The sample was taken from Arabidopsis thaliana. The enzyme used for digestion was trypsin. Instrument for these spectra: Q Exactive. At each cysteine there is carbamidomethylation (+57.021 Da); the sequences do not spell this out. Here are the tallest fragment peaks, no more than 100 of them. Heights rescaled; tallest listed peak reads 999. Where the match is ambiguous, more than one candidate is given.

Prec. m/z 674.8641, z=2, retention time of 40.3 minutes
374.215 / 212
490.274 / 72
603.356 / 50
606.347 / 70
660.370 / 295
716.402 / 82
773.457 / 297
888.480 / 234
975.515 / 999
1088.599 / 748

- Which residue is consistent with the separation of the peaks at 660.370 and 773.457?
  Spacing 113.087 -> leucine or isoleucine (L/I), residue mass 113.084.

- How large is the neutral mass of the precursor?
  1347.714 Da; that is (m/z − 1.00728) times 2.

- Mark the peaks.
  975.515	y9
1088.599	y10
773.457	y7
660.370	y6
888.480	y8
374.215	b3
603.356	y5

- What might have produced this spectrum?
  M[+15.9949]LLSDIGIDLSR
ID confidence: 0.99